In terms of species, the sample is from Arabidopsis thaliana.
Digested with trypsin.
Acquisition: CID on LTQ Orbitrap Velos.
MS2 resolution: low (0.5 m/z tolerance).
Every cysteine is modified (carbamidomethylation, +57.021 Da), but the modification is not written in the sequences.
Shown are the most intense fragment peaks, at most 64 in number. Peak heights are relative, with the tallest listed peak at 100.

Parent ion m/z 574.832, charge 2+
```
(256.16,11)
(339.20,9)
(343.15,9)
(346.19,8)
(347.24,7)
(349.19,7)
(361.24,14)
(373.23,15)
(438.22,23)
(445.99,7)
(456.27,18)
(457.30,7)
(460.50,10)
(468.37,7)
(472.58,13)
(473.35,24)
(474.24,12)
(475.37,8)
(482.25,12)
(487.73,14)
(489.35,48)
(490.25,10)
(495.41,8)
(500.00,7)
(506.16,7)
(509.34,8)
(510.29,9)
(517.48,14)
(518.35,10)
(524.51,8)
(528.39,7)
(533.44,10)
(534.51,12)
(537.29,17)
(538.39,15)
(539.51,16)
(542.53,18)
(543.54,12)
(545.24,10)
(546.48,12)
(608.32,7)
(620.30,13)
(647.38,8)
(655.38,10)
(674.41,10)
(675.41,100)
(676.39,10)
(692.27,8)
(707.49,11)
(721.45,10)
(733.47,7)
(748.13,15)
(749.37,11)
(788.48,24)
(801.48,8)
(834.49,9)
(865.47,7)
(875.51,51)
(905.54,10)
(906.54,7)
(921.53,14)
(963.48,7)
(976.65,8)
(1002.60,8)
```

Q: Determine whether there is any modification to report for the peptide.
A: No modification to report.

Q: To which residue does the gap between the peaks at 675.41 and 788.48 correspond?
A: The peaks are 113.07 apart, matching leucine or isoleucine (L/I) with residue mass 113.08.

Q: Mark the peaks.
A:
| m/z | ion |
|---|---|
| 489.35 | y4 |
| 675.41 | y6 +VS |
| 788.48 | y7 +L |
| 875.51 | y8 +S |
| 438.22 | y8++ |
| 1002.60 | b10 |
| 256.16 | b3-H2O |
| 343.15 | b4-H2O |
| 456.27 | b5-H2O |
| 361.24 | y3 or b4 |
| 457.30 | b5-H2O isotope |
| 490.25 | y4 isotope |
| 676.39 | y6 isotope |

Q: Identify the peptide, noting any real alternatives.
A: SSVSLVSQTLK
How sure: secure, 99%